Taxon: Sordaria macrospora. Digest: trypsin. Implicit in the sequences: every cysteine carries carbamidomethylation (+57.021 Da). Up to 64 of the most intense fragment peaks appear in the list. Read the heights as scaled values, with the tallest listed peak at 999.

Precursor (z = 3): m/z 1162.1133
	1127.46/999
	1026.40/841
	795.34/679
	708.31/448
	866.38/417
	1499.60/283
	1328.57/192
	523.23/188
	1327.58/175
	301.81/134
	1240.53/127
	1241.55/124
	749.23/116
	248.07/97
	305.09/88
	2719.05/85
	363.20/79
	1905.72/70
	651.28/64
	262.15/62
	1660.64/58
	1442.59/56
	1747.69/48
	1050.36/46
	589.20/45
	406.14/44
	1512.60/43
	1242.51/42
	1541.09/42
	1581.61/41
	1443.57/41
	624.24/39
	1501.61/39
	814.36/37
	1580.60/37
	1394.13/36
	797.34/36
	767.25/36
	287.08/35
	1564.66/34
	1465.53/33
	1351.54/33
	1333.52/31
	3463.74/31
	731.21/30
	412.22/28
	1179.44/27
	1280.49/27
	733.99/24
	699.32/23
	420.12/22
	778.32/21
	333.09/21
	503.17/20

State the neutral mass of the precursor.
3483.318 Da, i.e. (m/z − 1.00728) × 3.

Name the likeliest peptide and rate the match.
CSGTGGSCPADKTADDGTSCGDSLTCASGQCTSR
P(correct): 90%
Runners-up: nothing close

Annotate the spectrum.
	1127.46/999 y10
	1026.40/841 y9
	795.34/679 y7
	708.31/448 y6
	866.38/417 y8
	1499.60/283 y14
	1328.57/192 unassigned
	523.23/188 y4
	1327.58/175 y12
	301.81/134 unassigned
	1240.53/127 y11
	1241.55/124 unassigned
	749.23/116 b8-18
	248.07/97 b2
	305.09/88 b3
	2719.05/85 unassigned
	363.20/79 y3
	1905.72/70 unassigned
	651.28/64 y5
	262.15/62 y2
	1660.64/58 unassigned
	1442.59/56 y13
	1747.69/48 unassigned
	1050.36/46 b11
	589.20/45 b7-18
	406.14/44 b4
	1512.60/43 unassigned
	1242.51/42 unassigned
	1541.09/42 unassigned
	1581.61/41 y31-18^2
	1443.57/41 unassigned
	624.24/39 unassigned
	1501.61/39 unassigned
	814.36/37 unassigned
	1580.60/37 b16
	1394.13/36 unassigned
	797.34/36 unassigned
	767.25/36 b8
	287.08/35 b3-18
	1564.66/34 unassigned
	1465.53/33 unassigned
	1351.54/33 unassigned
	1333.52/31 b14-17
	3463.74/31 unassigned
	731.21/30 unassigned
	412.22/28 unassigned
	1179.44/27 b24^2
	1280.49/27 unassigned
	733.99/24 unassigned
	699.32/23 unassigned
	420.12/22 SCGD internal
	778.32/21 y7-17
	333.09/21 CGD internal
	503.17/20 unassigned